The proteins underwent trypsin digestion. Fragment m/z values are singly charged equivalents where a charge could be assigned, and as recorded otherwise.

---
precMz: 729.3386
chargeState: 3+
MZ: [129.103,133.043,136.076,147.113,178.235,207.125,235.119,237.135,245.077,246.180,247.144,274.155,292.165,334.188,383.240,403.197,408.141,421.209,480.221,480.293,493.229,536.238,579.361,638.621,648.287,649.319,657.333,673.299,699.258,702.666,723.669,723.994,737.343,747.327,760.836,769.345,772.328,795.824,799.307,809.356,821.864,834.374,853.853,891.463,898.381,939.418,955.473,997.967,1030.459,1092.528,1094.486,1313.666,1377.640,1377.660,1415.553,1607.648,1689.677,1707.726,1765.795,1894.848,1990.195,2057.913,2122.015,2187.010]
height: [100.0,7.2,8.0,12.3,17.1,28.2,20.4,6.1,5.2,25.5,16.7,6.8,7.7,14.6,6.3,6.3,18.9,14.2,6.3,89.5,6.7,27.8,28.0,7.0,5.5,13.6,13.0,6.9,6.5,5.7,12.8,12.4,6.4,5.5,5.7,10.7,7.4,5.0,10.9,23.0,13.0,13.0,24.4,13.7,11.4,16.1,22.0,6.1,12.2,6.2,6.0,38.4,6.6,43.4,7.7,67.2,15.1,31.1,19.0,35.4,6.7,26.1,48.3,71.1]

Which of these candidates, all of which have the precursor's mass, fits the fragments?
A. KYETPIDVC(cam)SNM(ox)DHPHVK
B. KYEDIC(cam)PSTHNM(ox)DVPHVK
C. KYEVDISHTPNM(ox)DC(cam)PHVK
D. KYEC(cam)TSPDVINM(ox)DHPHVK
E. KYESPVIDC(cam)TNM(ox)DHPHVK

Answer: B
Series b and y, matched ions: 10 for A, 21 for B, 10 for C, 10 for D and 11 for E.

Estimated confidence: firm
Assignments:
mz,ion
147.113,y1
246.180,y2
383.240,y3
480.293,y4
579.361,y5
955.473,y8
1092.528,y9
1377.660,y12
769.345,y13++
1765.795,y15
1894.848,y16
2057.913,y17
292.165,b2
421.209,b3
536.238,b4
649.319,b5
809.356,b6
1094.486,b9
673.299,b11++
1607.648,b13
853.853,b14++
129.103,y1-H2O
1313.666,y12-CH4SO
760.836,y13-NH3++
939.418,y16-NH3++
274.155,b2-H2O
403.197,b3-H2O
795.824,b13-NH3++
1689.677,b14-NH3
723.669,precursor-NH3+++
207.125,internal PH-CO
235.119,internal PH
237.135,internal HV
245.077,internal ED
334.188,internal VPH
408.141,internal YED
133.043,Imm-C(cam)
136.076,Imm-Y